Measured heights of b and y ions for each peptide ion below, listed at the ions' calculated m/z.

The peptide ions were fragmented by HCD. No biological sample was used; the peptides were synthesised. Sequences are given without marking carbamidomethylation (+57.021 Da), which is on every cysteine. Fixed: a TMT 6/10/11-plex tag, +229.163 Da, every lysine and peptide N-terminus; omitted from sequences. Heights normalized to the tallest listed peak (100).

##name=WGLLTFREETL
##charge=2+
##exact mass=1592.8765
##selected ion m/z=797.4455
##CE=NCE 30
233.150|25 "y2";416.250|56 "b1";473.271|23 "b2";552.332|37 "b7^2";
586.355|32 "b3";616.853|24 "b8^2";681.374|100 "b9^2";699.439|60 "b4";
731.898|46 "b10^2";794.404|11 "y6";800.487|51 "b5";895.452|30 "y7";
947.555|10 "b6";1008.536|22 "y8";1121.620|14 "y9";1178.642|76 "y10"
END

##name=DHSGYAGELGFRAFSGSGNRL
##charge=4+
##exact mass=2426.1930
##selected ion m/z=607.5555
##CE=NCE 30
132.102|1 "y1";241.632|21 "b2^2";285.148|23 "b3^2";313.658|53 "b4^2";
345.197|8 "b1";395.190|74 "b5^2";430.709|48 "b6^2";459.219|24 "b7^2";
461.249|1 "y13^3";482.256|26 "b2";523.741|36 "b8^2";532.783|1 "y10^2";
546.299|2 "y5";569.288|6 "b3";580.283|10 "b9^2";606.318|8 "y11^2";
608.793|2 "b10^2";626.310|26 "b4";634.828|71 "y12^2";690.353|6 "y7";
691.370|49 "y13^2";755.892|16 "y14^2";784.402|100 "y15^2";789.373|9 "b5";
819.921|56 "y16^2";837.421|1 "y8";860.410|2 "b6";901.453|12 "y17^2";
908.458|2 "y9";917.431|2 "b7";929.963|12 "y18^2";973.479|3 "y19^2";
1046.474|2 "b8"
END

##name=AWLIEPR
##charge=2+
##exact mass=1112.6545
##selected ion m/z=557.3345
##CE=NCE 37
175.119|18 "y1";272.172|100 "y2";301.207|17 "b1";401.214|1 "y3";
487.287|23 "b2";514.298|2 "y4";600.371|41 "b3";627.382|4 "y5";
713.455|26 "b4";813.462|9 "y6";842.497|33 "b5"
END